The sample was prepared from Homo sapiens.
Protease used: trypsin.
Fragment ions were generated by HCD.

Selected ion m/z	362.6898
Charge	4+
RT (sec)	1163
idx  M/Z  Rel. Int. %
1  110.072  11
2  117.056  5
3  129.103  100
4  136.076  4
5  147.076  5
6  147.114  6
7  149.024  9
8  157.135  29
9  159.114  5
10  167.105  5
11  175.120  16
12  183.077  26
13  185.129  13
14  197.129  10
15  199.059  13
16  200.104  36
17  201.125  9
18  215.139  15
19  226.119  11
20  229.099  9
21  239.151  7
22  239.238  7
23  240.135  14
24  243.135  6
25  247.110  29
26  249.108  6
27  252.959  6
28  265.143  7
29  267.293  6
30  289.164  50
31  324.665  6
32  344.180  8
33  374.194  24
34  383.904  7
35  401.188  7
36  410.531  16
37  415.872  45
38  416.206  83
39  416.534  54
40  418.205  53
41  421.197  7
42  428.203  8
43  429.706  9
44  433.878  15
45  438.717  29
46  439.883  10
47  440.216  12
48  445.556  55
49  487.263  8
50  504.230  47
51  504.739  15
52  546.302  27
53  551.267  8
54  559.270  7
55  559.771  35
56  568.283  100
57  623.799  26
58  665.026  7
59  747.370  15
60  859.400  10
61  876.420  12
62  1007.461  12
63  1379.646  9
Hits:
1) LAQKMESNKENR [very high]
Mods: none; Chemical formula: C58H102N20O21S; Calculated monoisotopic mass: 1446.7249 Da; Intensity explained: 47%; Cleavages seen: 10 of 11; Protein's organism: Homo sapiens; Order taken from the database: S7-N8
Peak identities:
| m/z | ion |
|---|---|
| 568.28 | y9++ |
| 445.56 | y11+++ |
| 418.21 | y3 |
| 289.16 | y2 |
| 504.23 | y8++ |
| 200.10 | int(AQ) |
| 559.77 | y9-NH3++ |
| 438.72 | y7++ |
| 157.14 | a2 |
| 546.30 | y4 |
| 623.80 | y10-NH3++ |
| 374.19 | y6++ |
| 175.12 | y1 |
| 185.13 | b2 |
| 876.42 | y7 |
| 1007.46 | y8 |
| 859.40 | y7-NH3 |
| 429.71 | y7-H2O++ |
| 265.14 | y4-NH3++ |